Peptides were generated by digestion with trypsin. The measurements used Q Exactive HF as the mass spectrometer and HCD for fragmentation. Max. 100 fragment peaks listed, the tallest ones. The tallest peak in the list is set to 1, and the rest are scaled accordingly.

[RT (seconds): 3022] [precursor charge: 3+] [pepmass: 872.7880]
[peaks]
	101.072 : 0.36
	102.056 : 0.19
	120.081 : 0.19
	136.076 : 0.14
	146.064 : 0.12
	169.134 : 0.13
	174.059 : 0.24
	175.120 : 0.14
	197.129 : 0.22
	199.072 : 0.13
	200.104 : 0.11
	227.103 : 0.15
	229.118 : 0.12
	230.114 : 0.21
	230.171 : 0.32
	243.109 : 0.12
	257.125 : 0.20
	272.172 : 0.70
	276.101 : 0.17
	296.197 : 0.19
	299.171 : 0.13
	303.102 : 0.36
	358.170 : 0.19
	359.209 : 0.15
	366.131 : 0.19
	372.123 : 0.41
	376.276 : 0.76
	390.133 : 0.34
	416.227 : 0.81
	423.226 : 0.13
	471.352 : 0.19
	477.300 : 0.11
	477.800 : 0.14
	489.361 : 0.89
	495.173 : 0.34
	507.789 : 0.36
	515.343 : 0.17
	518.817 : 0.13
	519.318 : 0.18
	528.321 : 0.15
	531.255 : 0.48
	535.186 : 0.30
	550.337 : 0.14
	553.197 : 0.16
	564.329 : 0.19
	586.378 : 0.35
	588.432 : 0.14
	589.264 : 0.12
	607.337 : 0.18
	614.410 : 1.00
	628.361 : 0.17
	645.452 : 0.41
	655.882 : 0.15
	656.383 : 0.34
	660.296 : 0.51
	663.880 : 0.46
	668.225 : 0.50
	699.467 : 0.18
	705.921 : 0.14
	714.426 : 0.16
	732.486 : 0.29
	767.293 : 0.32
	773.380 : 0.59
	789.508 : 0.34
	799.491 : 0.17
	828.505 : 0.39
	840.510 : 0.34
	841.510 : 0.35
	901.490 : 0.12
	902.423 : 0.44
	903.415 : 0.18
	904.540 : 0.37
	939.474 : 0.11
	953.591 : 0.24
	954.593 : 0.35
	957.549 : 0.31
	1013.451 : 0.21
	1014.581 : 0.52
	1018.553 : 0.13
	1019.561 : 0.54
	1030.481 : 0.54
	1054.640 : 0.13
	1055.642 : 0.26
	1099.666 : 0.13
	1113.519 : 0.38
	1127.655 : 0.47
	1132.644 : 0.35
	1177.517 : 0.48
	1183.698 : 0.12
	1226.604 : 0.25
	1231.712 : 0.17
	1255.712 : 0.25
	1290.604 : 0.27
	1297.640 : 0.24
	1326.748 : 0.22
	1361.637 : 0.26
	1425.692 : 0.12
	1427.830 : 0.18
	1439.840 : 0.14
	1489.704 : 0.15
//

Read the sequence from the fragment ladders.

The precursor ion (m/z 872.7880, charge 3+) has a neutral mass of 2615.342 Da.

Reading from the C-terminal end, the y series starts at water plus a proton (19.018):
y1 175.120: +156.102 = R
y2 272.172: +97.052 = P
y3 359.209: +87.037 = S
y4 416.227: +57.018 = G
y5 531.255: +115.028 = D
y6 660.296: +129.041 = E
y7 773.380: +113.084 = L/I
y8 902.423: +129.043 = E
y9 1030.481: +128.058 = Q
y10 1177.517: +147.036 = M(+15.99)
y11 1290.604: +113.087 = L/I
y12 1361.637: +71.033 = A
y13 1489.704: +128.067 = Q
Remaining mass between the last y ion and MH+: 1126.65 = an unread stretch

b ions, from the N-terminus, starting at a proton (1.007):
b2 471.352: +470.345 = perhaps K(+229.16) + L/I (order unknown)
b3 586.378: +115.026 = D
b4 699.467: +113.089 = L/I
b5 828.505: +129.038 = E
b6 957.549: +129.044 = E
b7 1014.581: +57.032 = G
b8 1127.655: +113.074 = L/I
b9 1255.712: +128.057 = Q
b10 1326.748: +71.036 = A
b11 1439.840: +113.092 = L/I

Partial sequence: (470.345 Da)DLEEGLQALM[Oxidation]QELEDGSPR. L stands for leucine or isoleucine, which have the same mass.

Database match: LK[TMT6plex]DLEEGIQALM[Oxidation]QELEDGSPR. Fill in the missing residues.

LK[TMT6plex] weighs 470.342, for the gap of 470.345.
Peptide mass: 2615.332 Da (calculated).

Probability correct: 0.99
Peak identities:
y1 175.120
y2 272.172
y3 359.209
y4 416.227
y5 531.255
y6 660.296
y7 773.380
y8 902.423
y9 1030.481
y10 1177.517
y10 2+ 589.264
y11 1290.604
y12 1361.637
y13 1489.704
b2 471.352
b3 586.378
b4 699.467
b5 828.505
b6 957.549
b7 1014.581
b7 2+ 507.789
b8 1127.655
b8 2+ 564.329
b9 1255.712
b9 2+ 628.361
b10 1326.748
b10 2+ 663.880
b11 1439.840
y4-NH3 2+ 200.104
y5-H2O 2+ 257.125
y9-NH3 1013.451
y10-CH4SO 1113.519
y11-CH4SO 1226.604
y12-CH4SO 1297.640
a8 1099.666
int(GIQ) 299.171
immonium Q 101.072
immonium E 102.056
tag ion 230.171